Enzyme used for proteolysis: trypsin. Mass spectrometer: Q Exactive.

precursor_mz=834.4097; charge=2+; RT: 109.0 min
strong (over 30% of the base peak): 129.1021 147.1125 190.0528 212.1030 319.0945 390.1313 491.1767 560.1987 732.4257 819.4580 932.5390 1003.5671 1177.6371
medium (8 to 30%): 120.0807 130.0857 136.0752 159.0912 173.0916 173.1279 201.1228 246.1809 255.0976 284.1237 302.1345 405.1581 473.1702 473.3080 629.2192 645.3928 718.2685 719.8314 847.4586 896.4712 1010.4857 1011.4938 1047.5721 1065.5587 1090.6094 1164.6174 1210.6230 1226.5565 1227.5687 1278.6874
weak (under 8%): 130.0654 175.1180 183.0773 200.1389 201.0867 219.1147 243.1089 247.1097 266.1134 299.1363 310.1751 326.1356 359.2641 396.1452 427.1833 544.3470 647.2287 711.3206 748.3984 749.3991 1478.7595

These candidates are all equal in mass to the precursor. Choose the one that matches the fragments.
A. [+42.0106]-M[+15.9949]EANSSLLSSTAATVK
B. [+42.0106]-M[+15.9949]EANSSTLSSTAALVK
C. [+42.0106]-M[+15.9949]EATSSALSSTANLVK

C, peptide [+42.0106]-M[+15.9949]EATSSALSSTANLVK. In terms of matched b and y ions, the counts are 7 for A, 8 for B and 18 for C.

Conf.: 0.99
Peaks accounted for: 190.0528 = b1; 319.0945 = b2; 390.1313 = b3; 819.4580 = y8; 932.5390 = y9; 147.1125 = y1; 1177.6371 = y12; 491.1767 = b4; 560.1987 = b5-18; 732.4257 = y7; 1003.5671 = y10; 129.1021 = y1-18; 1090.6094 = y11; 718.2685 = b7-18; 1278.6874 = y13; 284.1237 = internal-EAT-18; 201.1228 = internal-LS; 130.0857 = y1-17; 246.1809 = y2; 473.3080 = y4; 645.3928 = y6; 173.1279 = internal-LS-28; 473.1702 = b4-18; 173.0916 = internal-AT; 255.0976 = b2-64; 302.1345 = internal-EAT; 1478.7595 = y15; 544.3470 = y5; 201.0867 = internal-EA; 647.2287 = b6-18; 359.2641 = y3; 427.1833 = b4-64; 326.1356 = b3-64; 183.0773 = internal-EA-18